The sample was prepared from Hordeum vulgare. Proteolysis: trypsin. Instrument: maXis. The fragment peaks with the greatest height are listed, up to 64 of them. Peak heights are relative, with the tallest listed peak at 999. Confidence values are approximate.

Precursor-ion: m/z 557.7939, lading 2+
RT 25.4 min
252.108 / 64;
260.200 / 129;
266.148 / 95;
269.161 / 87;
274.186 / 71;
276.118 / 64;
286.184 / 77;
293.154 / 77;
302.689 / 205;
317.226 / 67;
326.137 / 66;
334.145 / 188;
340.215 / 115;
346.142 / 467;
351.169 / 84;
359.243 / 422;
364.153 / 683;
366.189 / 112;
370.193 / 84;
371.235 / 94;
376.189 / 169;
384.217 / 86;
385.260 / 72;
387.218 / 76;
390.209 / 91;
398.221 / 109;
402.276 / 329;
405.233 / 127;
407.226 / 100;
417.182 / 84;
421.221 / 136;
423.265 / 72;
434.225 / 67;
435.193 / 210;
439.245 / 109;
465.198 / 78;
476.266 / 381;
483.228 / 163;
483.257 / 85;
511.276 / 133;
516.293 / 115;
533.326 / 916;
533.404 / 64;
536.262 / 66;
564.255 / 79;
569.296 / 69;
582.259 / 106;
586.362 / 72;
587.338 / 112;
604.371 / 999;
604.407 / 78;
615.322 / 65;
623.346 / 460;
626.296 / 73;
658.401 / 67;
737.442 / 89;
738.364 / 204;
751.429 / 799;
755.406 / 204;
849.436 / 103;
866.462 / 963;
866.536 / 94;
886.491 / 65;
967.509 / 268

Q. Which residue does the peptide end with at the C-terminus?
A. Lysine (K)

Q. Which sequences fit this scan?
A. FTDFAMVRK [very high, 99%]

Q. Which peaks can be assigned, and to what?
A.
y5++: 302.689
b3-H2O: 346.142
b3: 364.153
y3-NH3: 385.260
MVR internal: 387.218
TDFA internal: 435.193
y4-NH3: 516.293
y4: 533.326
b5-H2O: 564.255
b5: 582.259
y5-NH3: 587.338
y5: 604.371
y6: 751.429
y7-NH3: 849.436
y7: 866.462
y8: 967.509